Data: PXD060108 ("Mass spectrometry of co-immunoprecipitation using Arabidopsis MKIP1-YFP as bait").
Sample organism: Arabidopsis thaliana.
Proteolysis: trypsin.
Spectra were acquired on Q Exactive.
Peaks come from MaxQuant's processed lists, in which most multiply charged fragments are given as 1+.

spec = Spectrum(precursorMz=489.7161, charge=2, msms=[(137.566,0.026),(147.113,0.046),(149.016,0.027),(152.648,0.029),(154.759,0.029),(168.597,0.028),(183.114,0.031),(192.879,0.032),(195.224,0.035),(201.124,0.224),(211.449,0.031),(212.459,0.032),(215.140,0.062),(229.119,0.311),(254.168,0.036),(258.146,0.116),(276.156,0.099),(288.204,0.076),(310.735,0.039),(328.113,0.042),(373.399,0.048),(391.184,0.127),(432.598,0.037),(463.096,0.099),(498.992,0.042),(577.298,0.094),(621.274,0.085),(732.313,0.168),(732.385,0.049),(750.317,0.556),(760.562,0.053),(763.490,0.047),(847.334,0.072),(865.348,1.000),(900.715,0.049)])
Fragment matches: 147.113 = y1, 276.156 = y2, 391.184 = y3, 621.274 = y5, 750.317 = y6, 865.348 = y7, 229.119 = b2, 258.146 = y2-H2O, 732.313 = y6-H2O, 847.334 = y7-H2O, 201.124 = a2
Ranked matches:
1. LDETEDEK (99%)
Modifications: none
Theoretical neutral mass: 977.4189 Da
Precursor mass error: -1.3 ppm
Share of listed intensity explained: 72%
Bond coverage: 6 of 7
Neutral mass: 977.418 Da
Residues the ladder does not order: T4-E5